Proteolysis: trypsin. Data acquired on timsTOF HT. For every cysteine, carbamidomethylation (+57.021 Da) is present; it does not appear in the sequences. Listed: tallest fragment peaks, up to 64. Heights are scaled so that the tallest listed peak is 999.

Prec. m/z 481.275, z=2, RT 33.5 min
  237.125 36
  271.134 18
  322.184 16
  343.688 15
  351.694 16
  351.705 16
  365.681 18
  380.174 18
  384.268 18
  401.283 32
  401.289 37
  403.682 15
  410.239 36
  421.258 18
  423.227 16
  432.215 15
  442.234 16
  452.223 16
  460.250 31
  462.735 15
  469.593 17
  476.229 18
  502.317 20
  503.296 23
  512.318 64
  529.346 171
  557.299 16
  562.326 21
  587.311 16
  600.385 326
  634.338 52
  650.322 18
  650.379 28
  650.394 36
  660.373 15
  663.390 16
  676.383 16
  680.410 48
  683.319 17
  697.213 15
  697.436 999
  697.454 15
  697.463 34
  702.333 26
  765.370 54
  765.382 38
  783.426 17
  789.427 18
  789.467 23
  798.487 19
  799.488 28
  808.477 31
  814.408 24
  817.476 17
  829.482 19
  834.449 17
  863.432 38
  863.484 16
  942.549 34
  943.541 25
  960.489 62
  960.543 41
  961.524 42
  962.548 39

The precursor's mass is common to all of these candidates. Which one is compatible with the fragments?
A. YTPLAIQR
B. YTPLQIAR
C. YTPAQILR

Candidate C.

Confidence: 90%
Annotation: 401.29 = y3, 529.35 = y4, 600.39 = y5, 697.44 = y6, 798.49 = y7, 512.32 = y4-17, 680.41 = y6-17, 237.13 = a2, 410.24 = internal-PAQI